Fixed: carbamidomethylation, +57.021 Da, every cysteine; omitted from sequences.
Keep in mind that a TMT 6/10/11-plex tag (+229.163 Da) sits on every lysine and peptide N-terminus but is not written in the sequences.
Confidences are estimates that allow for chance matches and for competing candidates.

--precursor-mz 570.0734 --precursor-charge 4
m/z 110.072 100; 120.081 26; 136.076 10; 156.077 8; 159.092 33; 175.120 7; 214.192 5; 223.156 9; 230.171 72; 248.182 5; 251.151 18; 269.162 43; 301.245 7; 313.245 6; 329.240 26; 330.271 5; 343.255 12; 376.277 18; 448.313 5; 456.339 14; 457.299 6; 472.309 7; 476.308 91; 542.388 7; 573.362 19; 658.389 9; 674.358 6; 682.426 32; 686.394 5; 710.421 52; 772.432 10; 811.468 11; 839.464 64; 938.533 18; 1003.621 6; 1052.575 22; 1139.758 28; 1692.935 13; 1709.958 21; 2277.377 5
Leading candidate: VFPHEVNWNKWIHL
How sure: 0.99
Formula: C105[13C]8H163N25[15N]2O23; Monoisotopic mass: 2276.2624 Da; Bonds covered: 9 of 13; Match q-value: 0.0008; Protein: General transcription factor 3C polypeptide 1 (GTF3C1, Q12789); Position in protein: 2096-2109; Taxon: Homo sapiens; Measured neutral mass: 2276.264 Da; Order taken from the database: W8-K10, W11-I12, H13-L14
Interpreted peaks:
m/z 110.072 100 (imm. H); 120.081 26 (imm. F); 136.076 10 (none); 156.077 8 (none); 159.092 33 (imm. W); 175.120 7 (none); 214.192 5 (none); 223.156 9 (none); 230.171 72 (whole tag); 248.182 5 (none); 251.151 18 (y2-H2O+); 269.162 43 (y2+); 301.245 7 (a1+); 313.245 6 (none); 329.240 26 (b1+); 330.271 5 (none); 343.255 12 (none); 376.277 18 (none); 448.313 5 (a2+); 456.339 14 (none); 457.299 6 (none); 472.309 7 (NK internal); 476.308 91 (b2+); 542.388 7 (none); 573.362 19 (b3+); 658.389 9 (WNK internal); 674.358 6 (none); 682.426 32 (a4+); 686.394 5 (none); 710.421 52 (b4+); 772.432 10 (NWNK internal); 811.468 11 (a5+); 839.464 64 (b5+); 938.533 18 (b6+); 1003.621 6 (none); 1052.575 22 (b7+); 1139.758 28 (none); 1692.935 13 (b10-NH3+); 1709.958 21 (b10+); 2277.377 5 (none)

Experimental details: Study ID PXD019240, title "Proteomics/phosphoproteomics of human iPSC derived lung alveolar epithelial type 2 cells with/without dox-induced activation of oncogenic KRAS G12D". The biological source of the sample is Homo sapiens. Sample conditions: strain: iPSC line with NKX2-1 GFP and SFTPC tdTomato reporters; material: iPSC-derived alveolar epithelial type 2 cells; genotype: doxycycline-inducible KRAS G12D in AAVS1; extract: whole proteome; tmt mix: doxycycline vs vehicle. The protease here was trypsin. What were the spectra measured on? Q Exactive HF-X. Fragment peaks have been charge-reduced to 1+ wherever their charge could be determined.